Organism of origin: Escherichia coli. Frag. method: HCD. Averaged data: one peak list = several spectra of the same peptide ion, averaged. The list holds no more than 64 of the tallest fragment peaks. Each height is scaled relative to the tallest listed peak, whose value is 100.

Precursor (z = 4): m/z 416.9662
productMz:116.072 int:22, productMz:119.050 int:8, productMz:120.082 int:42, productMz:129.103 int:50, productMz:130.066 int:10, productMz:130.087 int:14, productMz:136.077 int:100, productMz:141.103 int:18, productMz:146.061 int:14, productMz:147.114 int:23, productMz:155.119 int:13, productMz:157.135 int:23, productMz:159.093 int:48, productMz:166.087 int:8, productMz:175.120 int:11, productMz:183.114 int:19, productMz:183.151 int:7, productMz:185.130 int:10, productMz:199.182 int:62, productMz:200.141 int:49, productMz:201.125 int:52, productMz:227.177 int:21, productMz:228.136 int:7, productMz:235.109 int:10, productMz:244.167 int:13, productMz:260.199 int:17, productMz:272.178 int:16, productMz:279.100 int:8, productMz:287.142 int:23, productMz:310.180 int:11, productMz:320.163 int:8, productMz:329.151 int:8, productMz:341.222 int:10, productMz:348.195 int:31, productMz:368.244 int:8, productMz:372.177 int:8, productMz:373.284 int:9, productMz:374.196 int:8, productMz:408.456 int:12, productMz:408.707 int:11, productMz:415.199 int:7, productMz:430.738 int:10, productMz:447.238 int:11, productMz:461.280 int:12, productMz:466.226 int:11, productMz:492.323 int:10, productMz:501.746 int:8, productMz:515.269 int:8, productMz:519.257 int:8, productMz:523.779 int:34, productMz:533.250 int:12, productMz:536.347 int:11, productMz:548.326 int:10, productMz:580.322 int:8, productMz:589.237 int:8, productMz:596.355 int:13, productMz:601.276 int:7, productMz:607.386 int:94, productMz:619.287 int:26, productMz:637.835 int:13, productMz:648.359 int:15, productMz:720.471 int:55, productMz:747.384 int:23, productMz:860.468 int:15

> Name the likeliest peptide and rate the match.
1. NLYDIWLKGDHYK (99%)

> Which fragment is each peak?
129.103 y1-H2O | 130.087 y1-NH3 | 136.077 Y immonium | 147.114 y1 | 159.093 W immonium | 200.141 a2 | 228.136 b2 | 310.180 y2 | 374.196 y6^2+ | 415.199 internal DIW | 430.738 y7^2+ | 447.238 y3 | 580.322 y9^2+ | 601.276 y5-H2O | 619.287 y5 | 637.835 y10^2+ | 747.384 y6 | 860.468 y7

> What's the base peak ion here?
m/z: 136.077 | Ion: Y immonium | Description: the immonium ion of tyrosine

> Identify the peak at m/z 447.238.
m/z 447.238 is identified as y3, representing the last 3 residues (HYK), charge 1+.

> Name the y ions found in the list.
y1, y2, y3, y5, y6, y7, y9 and y10.